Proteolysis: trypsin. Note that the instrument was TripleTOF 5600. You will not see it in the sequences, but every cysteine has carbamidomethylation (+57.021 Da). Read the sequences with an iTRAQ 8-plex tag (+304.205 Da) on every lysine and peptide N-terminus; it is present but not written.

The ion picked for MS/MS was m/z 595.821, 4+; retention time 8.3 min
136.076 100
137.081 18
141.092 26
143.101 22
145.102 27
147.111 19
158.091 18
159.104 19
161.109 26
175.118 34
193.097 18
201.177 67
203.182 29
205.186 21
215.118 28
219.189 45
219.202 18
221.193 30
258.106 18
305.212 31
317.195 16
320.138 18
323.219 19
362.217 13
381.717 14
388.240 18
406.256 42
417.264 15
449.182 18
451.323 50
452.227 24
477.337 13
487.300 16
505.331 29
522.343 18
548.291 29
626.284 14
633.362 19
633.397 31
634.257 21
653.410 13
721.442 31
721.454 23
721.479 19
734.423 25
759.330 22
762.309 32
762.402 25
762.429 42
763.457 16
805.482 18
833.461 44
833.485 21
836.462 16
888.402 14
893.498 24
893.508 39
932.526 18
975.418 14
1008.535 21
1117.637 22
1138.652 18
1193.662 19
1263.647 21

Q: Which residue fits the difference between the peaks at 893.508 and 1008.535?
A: The gap amounts to 115.027; the matching residue is asparagine (N) with deamidation at residue mass 115.027.

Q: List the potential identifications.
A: TVQEAVNAAPSN[Deamidated]GN[Deamidated]GGKR [99%]

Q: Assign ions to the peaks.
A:
y1-NH3 158.091
y1 175.118
tag ion 305.212
b1 406.256
a2 477.337
b2 505.331
y8^2 548.291
b3 633.397
y4 721.454
b4 762.429
b5 833.461
y6 893.508
b6 932.526
y7 1008.535
b8 1117.637
y10 1263.647

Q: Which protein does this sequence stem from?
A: pectinesterase (Ahy_A03g012114, A0A445DSJ9), residues 275 to 292; it is shared, with other genes numbering 1.